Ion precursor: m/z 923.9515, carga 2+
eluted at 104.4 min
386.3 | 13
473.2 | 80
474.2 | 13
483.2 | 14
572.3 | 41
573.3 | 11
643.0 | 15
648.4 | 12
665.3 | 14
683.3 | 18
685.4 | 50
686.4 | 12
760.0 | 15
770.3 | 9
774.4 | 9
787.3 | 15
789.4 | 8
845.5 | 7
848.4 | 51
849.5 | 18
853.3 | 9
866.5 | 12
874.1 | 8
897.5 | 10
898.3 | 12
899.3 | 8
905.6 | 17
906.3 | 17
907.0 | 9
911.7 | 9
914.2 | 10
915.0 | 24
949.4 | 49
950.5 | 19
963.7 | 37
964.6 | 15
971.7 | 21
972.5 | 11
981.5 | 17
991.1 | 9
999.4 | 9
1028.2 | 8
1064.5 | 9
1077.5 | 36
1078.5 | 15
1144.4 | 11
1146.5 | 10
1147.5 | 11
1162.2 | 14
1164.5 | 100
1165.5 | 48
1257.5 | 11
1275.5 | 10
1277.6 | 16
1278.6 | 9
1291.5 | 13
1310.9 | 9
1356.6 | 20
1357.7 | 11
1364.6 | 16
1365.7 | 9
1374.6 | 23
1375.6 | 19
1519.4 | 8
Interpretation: FYGDSLSQTYLVSGGPR
Posterior probability: 0.99
Formula: C83H123N21O27
Calculated monoisotopic mass: 1845.8897 Da
Precursor error: -0.7 ppm
Source protein: Integrin alpha second immunoglobulin-like domain-containing protein (A0A8W8M8W7)
Fragment matches:
m/z 386.3: y4
m/z 473.2: y5
m/z 474.2: y5 M+1
m/z 483.2: b4
m/z 572.3: y6
m/z 573.3: y6 M+1
m/z 665.3: b6-18
m/z 683.3: b6
m/z 685.4: y7
m/z 686.4: y7 M+1
m/z 770.3: b7
m/z 848.4: y8
m/z 849.5: y8 M+1
m/z 898.3: b8
m/z 899.3: b8 M+1
m/z 915.0: prec-18^2
m/z 949.4: y9
m/z 950.5: y9 M+1
m/z 981.5: b9-18
m/z 999.4: b9
m/z 1077.5: y10
m/z 1078.5: y10 M+1
m/z 1144.4: b10-18
m/z 1146.5: y11-18
m/z 1164.5: y11
m/z 1165.5: y11 M+1
m/z 1257.5: b11-18
m/z 1275.5: b11
m/z 1277.6: y12
m/z 1278.6: y12 M+1
m/z 1356.6: b12-18
m/z 1357.7: b12-18 M+1
m/z 1364.6: y13
m/z 1365.7: y13 M+1
m/z 1374.6: b12
m/z 1375.6: b12 M+1

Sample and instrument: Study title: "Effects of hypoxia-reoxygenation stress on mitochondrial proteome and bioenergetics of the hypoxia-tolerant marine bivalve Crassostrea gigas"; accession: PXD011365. The analysed material came from Magallana gigas. Sample details: material: gill mitochondria; extract: phosphoprotein-enriched mitochondrial proteins. Digest: trypsin. Ions fragmented via CID. Low-resolution MS/MS; allow 0.5 m/z on fragment masses.